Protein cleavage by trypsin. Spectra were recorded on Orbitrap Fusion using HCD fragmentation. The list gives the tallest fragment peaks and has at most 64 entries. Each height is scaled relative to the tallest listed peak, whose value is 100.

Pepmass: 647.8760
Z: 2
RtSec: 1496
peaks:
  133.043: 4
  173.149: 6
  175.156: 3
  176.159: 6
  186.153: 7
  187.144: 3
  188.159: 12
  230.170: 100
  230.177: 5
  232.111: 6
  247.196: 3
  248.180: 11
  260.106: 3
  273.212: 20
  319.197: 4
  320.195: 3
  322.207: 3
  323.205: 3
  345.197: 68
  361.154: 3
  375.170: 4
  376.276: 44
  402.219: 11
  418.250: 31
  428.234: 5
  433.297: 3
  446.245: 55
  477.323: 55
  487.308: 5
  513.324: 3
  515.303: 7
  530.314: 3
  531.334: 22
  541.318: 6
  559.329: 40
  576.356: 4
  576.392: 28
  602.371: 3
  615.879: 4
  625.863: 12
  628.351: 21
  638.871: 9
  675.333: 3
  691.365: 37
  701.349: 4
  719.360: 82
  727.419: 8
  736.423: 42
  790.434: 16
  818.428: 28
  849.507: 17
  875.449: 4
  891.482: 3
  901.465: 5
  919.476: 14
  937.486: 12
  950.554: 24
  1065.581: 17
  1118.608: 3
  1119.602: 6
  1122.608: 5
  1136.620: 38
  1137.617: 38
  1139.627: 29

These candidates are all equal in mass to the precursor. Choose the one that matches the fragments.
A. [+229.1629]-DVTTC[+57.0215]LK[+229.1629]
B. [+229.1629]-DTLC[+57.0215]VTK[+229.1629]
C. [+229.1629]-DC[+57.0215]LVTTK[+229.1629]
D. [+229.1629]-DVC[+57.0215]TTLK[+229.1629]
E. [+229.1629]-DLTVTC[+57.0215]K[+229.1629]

Candidate B: [+229.1629]-DTLC[+57.0215]VTK[+229.1629]. Matches (b and y ions) = 4 for A, 12 for B, 6 for C, 4 for D and 6 for E.

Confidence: 99%
What each peak is:
| m/z | ion |
|---|---|
| 230.170 | cleaved tag |
| 719.360 | b4 |
| 345.197 | b1 |
| 446.245 | b2 |
| 477.323 | y2 |
| 376.276 | y1 |
| 736.423 | y4 |
| 559.329 | b3 |
| 691.365 | a4 |
| 418.250 | a2 |
| 818.428 | b5 |
| 576.392 | y3 |
| 950.554 | y6 |
| 531.334 | a3 |
| 849.507 | y5 |
| 790.434 | a5 |
| 919.476 | b6 |
| 638.871 | precursor-H2O++ |
| 541.318 | b3-H2O |
| 232.111 | C[+57.0215]V-CO internal |
| 901.465 | b6-H2O |
| 428.234 | b2-H2O |
| 375.170 | TLC[+57.0215] internal |
| 133.043 | imm C(cam) |
| 701.349 | b4-H2O |
| 361.154 | C[+57.0215]VT internal |
| 260.106 | C[+57.0215]V internal |
| 891.482 | a6 |